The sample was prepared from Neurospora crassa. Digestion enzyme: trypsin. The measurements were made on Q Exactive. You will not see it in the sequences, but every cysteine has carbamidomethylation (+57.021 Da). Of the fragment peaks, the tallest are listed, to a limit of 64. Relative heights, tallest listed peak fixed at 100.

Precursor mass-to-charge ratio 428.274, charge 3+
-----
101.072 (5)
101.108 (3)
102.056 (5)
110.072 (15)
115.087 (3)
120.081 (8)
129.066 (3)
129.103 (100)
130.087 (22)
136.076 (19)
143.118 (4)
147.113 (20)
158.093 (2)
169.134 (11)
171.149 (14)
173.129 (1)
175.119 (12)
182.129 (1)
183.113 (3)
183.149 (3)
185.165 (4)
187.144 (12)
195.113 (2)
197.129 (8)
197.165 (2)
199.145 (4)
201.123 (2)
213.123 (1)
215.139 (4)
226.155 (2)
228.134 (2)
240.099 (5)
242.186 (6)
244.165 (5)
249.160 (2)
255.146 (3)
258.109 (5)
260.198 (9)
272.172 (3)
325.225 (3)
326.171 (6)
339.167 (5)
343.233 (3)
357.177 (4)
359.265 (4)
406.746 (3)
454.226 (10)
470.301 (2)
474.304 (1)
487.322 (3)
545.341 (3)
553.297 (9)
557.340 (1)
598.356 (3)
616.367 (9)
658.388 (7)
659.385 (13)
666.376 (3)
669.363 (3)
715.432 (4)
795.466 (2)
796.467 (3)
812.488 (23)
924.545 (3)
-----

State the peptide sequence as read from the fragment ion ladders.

In neutral form, the 3+ precursor at m/z 428.274 has a mass of 1281.800 Da.

y series, C-terminal residue first, counted from water plus a proton (19.018):
y1 147.113: +128.095 = K
y2 260.198: +113.085 = L/I
y3 359.265: +99.067 = V
y4 487.322: +128.057 = Q
y5 616.367: +129.045 = E
y6 715.432: +99.065 = V
y7 812.488: +97.056 = P
What is left from the last y ion to MH+: 470.32 = a gap, left open

For the b series, read from the N-terminus and start from a proton (1.007):
b? 343.233: +342.226 = a gap, left open
b? 924.545: +581.312 = a gap, left open
Spacing between the final b ion and MH+ minus water: 340.25 = a gap, left open

Across the two ladders, b 343.233 to the complement of y 812.488: 128.09 = K

These singly charged ions give only part of the sequence: [342.226 Da]KPVEQVLK. Any L could be I.

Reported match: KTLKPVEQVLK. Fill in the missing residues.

342.226: KTL, 342.227 by calculation
Whole peptide: calculated 1281.802 Da, measured 1281.800.

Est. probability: 0.99
Explained peaks: 147.113 is y1 | 260.198 is y2 | 359.265 is y3 | 487.322 is y4 | 244.165 is y4^2+ | 616.367 is y5 | 715.432 is y6 | 812.488 is y7 | 406.746 is y7^2+ | 343.233 is b3 | 924.545 is b8 | 129.103 is y1-H2O | 130.087 is y1-NH3 | 242.186 is y2-H2O | 470.301 is y4-NH3 | 598.356 is y5-H2O | 795.466 is y7-NH3 | 213.123 is b2-NH3 | 325.225 is b3-H2O | 101.108 is a1 | 326.171 is int PVE | 339.167 is int VEQ-H2O | 357.177 is int VEQ | 454.226 is int PVEQ | 553.297 is int PVEQV | 666.376 is int PVEQVL | 101.072 is immonium Q | 102.056 is immonium E